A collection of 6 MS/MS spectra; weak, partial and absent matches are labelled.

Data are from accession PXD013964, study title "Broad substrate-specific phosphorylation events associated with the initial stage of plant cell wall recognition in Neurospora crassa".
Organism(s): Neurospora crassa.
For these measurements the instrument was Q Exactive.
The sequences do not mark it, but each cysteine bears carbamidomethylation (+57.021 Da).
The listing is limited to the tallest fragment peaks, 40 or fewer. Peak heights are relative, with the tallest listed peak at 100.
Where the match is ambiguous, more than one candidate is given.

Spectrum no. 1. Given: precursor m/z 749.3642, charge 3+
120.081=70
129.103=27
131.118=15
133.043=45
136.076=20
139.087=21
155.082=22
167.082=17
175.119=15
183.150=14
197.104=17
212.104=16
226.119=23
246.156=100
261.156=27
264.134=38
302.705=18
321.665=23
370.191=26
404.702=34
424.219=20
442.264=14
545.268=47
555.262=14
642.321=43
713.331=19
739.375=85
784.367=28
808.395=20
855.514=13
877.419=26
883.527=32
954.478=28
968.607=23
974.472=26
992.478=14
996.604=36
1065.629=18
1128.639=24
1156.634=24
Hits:
1) IQQRPLFLCPSS(ph)PPPSDAR (0.95)
Marked peaks: 120.081 is immonium F | 133.043 is immonium C(cam) | 175.119 is y_1 | 246.156 is y_2 | 261.156 is internal LF | 264.134 is y_5-H2O++ | 321.665 is y_6++ | 370.191 is y_7++ | 404.702 is y_8-H3PO4++ | 442.264 is b_7++ | 545.268 is y_5 | 642.321 is y_6 | 739.375 is y_7 | 808.395 is y_8-H3PO4 | 968.607 is a_8 | 992.478 is y_10-H3PO4 | 996.604 is b_8 | 1128.639 is a_9 | 1156.634 is b_9

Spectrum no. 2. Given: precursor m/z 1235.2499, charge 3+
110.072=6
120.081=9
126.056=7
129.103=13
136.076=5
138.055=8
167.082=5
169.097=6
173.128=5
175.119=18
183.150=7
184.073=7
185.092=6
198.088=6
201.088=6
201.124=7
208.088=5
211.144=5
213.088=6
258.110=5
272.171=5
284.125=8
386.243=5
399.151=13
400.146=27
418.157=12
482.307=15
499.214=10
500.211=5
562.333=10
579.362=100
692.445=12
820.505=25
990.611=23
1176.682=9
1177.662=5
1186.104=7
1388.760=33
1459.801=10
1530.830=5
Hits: not identified

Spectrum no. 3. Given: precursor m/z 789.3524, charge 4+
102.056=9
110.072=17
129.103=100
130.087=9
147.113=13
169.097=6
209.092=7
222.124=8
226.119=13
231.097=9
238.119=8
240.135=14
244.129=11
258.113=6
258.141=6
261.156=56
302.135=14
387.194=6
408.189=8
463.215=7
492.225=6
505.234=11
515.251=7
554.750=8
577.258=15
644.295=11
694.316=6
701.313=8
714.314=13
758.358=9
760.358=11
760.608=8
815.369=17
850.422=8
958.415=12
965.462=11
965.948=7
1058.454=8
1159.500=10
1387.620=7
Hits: unassigned

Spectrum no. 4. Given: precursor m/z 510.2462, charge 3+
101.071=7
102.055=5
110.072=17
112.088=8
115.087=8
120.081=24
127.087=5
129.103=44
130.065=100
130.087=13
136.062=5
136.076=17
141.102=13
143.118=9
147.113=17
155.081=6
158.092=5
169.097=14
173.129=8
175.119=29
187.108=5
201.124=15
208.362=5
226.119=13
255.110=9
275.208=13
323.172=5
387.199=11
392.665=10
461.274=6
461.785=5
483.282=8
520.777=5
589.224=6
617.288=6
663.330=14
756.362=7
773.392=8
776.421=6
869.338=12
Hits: unidentified

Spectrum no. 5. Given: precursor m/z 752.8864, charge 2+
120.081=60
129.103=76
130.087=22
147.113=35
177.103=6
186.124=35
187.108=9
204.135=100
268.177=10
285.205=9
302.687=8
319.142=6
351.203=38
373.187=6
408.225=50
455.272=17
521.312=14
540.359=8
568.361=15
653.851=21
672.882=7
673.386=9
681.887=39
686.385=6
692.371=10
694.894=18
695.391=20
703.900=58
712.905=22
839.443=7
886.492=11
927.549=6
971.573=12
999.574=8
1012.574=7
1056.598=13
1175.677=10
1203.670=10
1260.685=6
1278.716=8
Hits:
1) KRTS(ph)IFGNLGFGK (0.75)
2) KRT(ph)SIFGNLGFGK (0.25)
Marked peaks for the first candidate: 120.081 is immonium F | 129.103 is y_1-H2O | 130.087 is y_1-NH3 | 147.113 is y_1 | 186.124 is y_2-H2O | 187.108 is y_2-NH3 | 204.135 is y_2 | 268.177 is b_2-NH3 | 285.205 is b_2 | 319.142 is internal FGN | 351.203 is y_3 | 408.225 is y_4 | 455.272 is b_4-H3PO4 | 521.312 is y_5 | 568.361 is b_5-H3PO4 | 692.371 is y_7 | 703.900 is prec-H3PO4++ | 839.443 is y_8 | 886.492 is b_8-H3PO4 | 999.574 is b_9-H3PO4 | 1056.598 is b_10-H3PO4 | 1203.670 is b_11-H3PO4 | 1260.685 is b_12-H3PO4

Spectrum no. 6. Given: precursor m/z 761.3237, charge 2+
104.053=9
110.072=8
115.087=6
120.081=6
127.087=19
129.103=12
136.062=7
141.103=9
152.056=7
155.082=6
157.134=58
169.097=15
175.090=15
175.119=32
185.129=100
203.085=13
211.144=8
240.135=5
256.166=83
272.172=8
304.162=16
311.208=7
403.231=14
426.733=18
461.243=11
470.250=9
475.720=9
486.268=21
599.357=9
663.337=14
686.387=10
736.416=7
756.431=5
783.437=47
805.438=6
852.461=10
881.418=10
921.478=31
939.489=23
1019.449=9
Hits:
1) ALAMSS(ph)PSLT(ph)VER (0.90)
2) ALAMS(ph)SPSLT(ph)VER (0.05)
Marked peaks for the first candidate: 104.053 is immonium M | 157.134 is a_2 | 175.090 is internal AM-CO | 175.119 is y_1 | 185.129 is b_2 | 203.085 is internal AM | 256.166 is b_3 | 304.162 is y_2 | 403.231 is y_3 | 475.720 is y_8-H3PO4++ | 486.268 is y_4-H3PO4 | 599.357 is y_5-H3PO4 | 686.387 is y_6-H3PO4 | 783.437 is y_7-H3PO4 | 881.418 is y_7